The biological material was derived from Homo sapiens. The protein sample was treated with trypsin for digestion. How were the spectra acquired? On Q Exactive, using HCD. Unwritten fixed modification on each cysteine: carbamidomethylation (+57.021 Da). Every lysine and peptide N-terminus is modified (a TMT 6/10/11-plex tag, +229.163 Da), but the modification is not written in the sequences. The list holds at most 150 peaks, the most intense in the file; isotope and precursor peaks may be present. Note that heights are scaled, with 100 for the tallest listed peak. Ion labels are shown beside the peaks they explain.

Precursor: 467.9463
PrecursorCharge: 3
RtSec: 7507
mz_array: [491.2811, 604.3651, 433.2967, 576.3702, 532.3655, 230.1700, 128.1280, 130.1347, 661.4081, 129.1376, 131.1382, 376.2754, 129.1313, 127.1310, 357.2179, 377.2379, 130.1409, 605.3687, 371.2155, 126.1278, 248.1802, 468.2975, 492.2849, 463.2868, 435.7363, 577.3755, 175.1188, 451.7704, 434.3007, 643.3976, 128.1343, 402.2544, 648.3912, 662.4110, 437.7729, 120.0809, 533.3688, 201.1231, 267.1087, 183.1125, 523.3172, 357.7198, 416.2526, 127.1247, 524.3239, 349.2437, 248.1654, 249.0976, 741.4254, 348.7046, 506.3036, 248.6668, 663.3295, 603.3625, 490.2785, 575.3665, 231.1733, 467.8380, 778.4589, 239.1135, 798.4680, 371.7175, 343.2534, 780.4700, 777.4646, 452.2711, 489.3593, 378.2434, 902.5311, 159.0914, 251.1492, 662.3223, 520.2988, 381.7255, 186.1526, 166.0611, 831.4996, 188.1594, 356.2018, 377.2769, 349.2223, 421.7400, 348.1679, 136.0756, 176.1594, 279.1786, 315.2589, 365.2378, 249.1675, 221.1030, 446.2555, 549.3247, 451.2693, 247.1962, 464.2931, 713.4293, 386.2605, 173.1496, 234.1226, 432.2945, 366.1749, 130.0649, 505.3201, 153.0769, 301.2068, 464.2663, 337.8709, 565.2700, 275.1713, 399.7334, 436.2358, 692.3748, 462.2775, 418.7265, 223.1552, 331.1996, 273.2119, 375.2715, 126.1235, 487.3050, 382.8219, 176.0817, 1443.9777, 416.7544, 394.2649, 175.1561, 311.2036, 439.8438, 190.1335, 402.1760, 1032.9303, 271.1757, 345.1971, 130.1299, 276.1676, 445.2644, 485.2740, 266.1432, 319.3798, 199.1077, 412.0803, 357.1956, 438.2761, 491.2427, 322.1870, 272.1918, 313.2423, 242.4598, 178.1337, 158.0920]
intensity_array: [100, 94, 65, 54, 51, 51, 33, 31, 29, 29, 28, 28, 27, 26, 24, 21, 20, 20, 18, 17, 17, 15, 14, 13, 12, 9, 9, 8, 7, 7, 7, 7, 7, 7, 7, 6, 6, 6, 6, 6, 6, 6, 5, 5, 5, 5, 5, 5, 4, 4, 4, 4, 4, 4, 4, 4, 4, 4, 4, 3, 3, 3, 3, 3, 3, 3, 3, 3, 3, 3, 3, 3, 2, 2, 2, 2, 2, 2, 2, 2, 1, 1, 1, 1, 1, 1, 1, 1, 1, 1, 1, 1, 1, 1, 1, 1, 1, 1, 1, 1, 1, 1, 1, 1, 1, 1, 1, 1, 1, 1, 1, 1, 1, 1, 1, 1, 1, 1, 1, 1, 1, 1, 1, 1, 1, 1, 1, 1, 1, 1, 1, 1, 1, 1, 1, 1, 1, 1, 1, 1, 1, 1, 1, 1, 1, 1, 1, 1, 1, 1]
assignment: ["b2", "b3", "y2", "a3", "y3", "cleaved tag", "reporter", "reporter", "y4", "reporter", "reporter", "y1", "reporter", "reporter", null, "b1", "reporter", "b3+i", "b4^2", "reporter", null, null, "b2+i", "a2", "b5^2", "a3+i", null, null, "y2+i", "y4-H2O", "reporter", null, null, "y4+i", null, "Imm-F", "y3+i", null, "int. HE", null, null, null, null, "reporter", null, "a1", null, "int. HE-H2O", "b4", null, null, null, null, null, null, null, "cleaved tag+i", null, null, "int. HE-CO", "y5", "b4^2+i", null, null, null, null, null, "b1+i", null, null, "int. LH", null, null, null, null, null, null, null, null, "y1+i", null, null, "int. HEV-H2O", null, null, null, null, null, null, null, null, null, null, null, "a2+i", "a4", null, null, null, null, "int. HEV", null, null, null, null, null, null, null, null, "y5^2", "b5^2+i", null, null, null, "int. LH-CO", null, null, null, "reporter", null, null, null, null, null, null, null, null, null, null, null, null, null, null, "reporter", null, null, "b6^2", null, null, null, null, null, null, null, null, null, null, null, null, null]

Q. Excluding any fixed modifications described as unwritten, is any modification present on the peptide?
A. No, none.

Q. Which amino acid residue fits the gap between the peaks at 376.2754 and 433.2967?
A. The spacing comes out at 57.0213. That corresponds to glycine (G), residue mass 57.0215.

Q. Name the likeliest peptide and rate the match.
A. FNLHEVGK
Reliability: 0.99
Not ruled out: none close

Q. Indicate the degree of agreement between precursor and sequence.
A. That is an error of -0.8 ppm, since the calculated m/z is 467.9467.

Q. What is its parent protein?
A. Glyoxalase domain-containing protein 5 (GLOD5, A6NK44), residues 80 to 87.

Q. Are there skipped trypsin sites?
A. Missed cleavages: none.

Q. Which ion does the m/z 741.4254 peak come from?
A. Peak m/z 741.4254 -> b4: the first 4 residues (FNLH), charge 1+.